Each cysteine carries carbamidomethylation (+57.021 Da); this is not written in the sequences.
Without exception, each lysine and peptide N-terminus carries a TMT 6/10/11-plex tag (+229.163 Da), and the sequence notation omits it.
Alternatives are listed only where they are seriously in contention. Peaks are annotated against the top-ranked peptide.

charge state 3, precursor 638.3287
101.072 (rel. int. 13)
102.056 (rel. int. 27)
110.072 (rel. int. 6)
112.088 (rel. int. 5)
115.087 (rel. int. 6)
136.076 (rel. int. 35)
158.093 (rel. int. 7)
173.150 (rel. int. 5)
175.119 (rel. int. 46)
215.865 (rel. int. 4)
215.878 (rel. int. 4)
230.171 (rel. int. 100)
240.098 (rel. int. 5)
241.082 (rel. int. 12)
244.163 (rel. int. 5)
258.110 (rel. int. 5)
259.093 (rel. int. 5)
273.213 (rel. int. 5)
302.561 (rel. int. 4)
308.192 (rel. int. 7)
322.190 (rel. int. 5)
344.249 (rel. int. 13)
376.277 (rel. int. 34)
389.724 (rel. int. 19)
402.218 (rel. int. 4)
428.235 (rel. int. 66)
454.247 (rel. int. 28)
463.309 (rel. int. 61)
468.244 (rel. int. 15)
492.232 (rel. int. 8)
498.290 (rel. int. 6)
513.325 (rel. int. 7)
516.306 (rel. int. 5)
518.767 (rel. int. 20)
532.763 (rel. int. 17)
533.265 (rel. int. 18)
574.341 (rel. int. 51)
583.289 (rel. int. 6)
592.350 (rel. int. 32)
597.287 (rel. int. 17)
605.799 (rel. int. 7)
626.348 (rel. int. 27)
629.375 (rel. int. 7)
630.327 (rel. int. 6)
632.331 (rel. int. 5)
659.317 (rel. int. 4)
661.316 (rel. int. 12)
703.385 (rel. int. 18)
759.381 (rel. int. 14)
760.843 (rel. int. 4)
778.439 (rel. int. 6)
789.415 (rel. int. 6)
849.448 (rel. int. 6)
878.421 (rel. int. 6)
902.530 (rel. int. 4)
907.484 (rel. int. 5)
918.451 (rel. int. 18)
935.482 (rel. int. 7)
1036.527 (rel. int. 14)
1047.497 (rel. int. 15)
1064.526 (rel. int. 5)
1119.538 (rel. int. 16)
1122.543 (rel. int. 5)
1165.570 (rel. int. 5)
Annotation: 376.277 is y1, 463.309 is y2, 592.350 is y3, 849.448 is y5, 322.190 is b3++, 935.482 is b5, 468.244 is b5++, 1064.526 is b6, 532.763 is b6++, 597.287 is b7++, 661.316 is b8++, 574.341 is y3-H2O, 703.385 is y4-NH3, 498.290 is b2-NH3, 626.348 is b3-NH3, 789.415 is b4-NH3, 918.451 is b5-NH3, 1047.497 is b6-NH3, 760.843 is b10-NH3++, 907.484 is a5, 1036.527 is a6, 632.331 is precursor-H2O+++, 240.098 is EQ-H2O internal, 241.082 is EE-H2O internal, 258.110 is EQ internal, 259.093 is EE internal, 101.072 is immonium Q, 102.056 is immonium E, 112.088 is immonium R-NH3, 136.076 is immonium Y, 230.171 is tag ion, 533.265 is b6++ 13C
Best hit: REQYEEEQESK - 0.99
Modifications: only the fixed ones | Theoretical neutral mass: 1911.9580 Da | Bond coverage: 7 of 10 | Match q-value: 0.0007 | Organism: Mus musculus | Measured neutral mass: 1911.964 Da | Specificity: one end was not made by the enzyme

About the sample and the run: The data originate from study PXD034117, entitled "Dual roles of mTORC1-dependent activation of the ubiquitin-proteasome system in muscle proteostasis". Source organism: Mus musculus. Protein digestion was performed with trypsin. Instrument: Q Exactive HF.